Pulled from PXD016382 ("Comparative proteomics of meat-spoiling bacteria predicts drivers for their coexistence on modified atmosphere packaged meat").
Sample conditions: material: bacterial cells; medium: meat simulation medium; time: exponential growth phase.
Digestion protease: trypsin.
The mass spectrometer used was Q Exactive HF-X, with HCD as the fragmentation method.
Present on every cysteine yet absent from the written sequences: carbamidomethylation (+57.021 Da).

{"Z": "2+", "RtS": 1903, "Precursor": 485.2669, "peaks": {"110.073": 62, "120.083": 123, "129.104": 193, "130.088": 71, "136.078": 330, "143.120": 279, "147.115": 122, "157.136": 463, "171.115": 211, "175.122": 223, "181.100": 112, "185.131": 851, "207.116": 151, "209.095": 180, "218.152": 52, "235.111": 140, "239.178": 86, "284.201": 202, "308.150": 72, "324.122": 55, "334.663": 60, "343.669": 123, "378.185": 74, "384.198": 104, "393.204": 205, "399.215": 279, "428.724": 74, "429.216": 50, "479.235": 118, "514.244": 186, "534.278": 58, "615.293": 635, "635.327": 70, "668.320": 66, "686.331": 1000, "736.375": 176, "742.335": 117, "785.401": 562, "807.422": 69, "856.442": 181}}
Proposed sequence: LAVATDSHR (confidence 99%)
Formula: C40H68N14O14; Calculated mass: 968.5039 Da; Precursor mass error: +15.8 ppm; Intensity explained: 71%; Bonds covered: 7 of 8; Precursor neutral mass: 968.519 Da; Order not fixed by the main ion series: S7-H8
Peak assignments: {"175.122": "y1+", "399.215": "y3+", "514.244": "y4+", "615.293": "y5+", "308.150": "y5++", "686.331": "y6+", "343.669": "y6++", "785.401": "y7+", "393.204": "y7++", "856.442": "y8+", "428.724": "y8++", "185.131": "b2+", "284.201": "b3+", "668.320": "y6-H2O+", "334.663": "y6-H2O++", "384.198": "y7-H2O++", "157.136": "a2+", "143.120": "internal-AV-CO", "171.115": "internal-AV", "110.073": "imm H"}